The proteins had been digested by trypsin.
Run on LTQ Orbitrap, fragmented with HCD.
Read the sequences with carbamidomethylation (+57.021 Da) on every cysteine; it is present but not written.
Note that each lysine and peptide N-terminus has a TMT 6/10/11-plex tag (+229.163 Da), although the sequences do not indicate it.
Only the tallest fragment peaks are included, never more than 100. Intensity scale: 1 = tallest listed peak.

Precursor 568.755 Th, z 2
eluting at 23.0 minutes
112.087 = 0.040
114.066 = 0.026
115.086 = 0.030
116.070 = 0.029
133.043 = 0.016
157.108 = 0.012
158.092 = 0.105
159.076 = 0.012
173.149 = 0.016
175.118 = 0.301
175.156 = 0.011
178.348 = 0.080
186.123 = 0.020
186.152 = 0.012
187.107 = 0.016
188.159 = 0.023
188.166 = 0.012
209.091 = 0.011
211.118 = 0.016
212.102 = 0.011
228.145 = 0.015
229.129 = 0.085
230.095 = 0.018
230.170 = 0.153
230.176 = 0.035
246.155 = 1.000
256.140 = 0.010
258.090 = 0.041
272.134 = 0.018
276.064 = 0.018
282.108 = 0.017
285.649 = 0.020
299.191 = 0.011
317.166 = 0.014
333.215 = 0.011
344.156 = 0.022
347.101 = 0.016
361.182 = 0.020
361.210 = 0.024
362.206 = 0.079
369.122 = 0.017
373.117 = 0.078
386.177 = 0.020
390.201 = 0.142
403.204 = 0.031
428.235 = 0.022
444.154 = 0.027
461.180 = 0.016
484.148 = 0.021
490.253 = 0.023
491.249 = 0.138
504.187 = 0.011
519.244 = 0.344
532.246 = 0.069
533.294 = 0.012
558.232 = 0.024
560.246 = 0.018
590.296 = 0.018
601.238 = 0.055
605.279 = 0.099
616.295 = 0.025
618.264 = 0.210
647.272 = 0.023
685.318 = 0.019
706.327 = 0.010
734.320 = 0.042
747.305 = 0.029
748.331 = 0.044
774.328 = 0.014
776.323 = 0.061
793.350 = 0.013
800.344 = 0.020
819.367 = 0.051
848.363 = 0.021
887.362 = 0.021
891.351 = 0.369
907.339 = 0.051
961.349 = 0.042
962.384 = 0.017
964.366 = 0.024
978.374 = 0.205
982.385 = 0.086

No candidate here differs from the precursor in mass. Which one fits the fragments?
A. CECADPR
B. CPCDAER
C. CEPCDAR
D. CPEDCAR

C, CEPCDAR. Matched b and y ion counts: 6 for A, 5 for B, 11 for C and 7 for D.

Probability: 0.99
Peak identities: 175.118: y(1), 246.155: y(2), 361.182: y(3), 618.264: y(5), 747.305: y(6), 390.201: b(1), 519.244: b(2), 616.295: b(3), 776.323: b(4), 891.351: b(5), 962.384: b(6), 157.108: y(1)-H2O, 158.092: y(1)-NH3, 228.145: y(2)-H2O, 229.129: y(2)-NH3, 344.156: y(3)-NH3, 504.187: y(4)-NH3, 601.238: y(5)-NH3, 362.206: a(1), 491.249: a(2), 748.331: a(4), 560.246: precursor-NH3++, 230.095: int PC-CO, 258.090: int PC, 276.064: int CD, 347.101: int CDA, 373.117: int PCD, 444.154: int PCDA, 112.087: imm(R-NH3), 133.043: imm(C(cam)), 230.170: cleaved tag